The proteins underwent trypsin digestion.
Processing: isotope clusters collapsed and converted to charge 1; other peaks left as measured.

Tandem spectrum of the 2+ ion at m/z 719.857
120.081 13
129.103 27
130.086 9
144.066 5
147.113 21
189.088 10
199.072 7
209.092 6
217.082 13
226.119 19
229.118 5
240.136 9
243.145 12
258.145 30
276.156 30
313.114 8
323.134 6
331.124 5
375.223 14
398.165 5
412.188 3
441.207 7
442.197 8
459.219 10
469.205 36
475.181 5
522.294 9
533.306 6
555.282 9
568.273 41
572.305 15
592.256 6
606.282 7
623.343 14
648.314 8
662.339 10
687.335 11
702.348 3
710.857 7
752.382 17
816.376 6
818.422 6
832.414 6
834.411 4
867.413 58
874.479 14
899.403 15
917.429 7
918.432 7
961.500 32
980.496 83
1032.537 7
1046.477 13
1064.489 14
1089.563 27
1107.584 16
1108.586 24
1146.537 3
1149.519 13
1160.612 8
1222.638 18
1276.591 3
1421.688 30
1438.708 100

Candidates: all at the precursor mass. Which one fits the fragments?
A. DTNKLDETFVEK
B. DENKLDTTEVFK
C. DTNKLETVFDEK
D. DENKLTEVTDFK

Answer: A, DTNKLDETFVEK. The number of matched b and y ions is 19 for A, 8 for B, 11 for C and 2 for D.

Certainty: 99%
Explained peaks:
imm(F) 120.081
y1-H2O 129.103
y1-NH3 130.086
y1 147.113
a2 189.088
b2-H2O 199.072
b2 217.082
internal-LD 229.118
internal-NK 243.145
y2-H2O 258.145
y2 276.156
b3-H2O 313.114
b3 331.124
y3 375.223
b4-H2O 441.207
b4-NH3 442.197
b4 459.219
y4 522.294
b5-NH3 555.282
b5 572.305
y5 623.343
y11++ 662.339
b6 687.335
precursor-H2O++ 710.857
y6 752.382
b7 816.376
y7 867.413
b8-H2O 899.403
b8 917.429
b8 isotope 918.432
y8 980.496
b9-H2O 1046.477
b9 1064.489
y9 1108.586
b10-NH3 1146.537
y10 1222.638
precursor 1438.708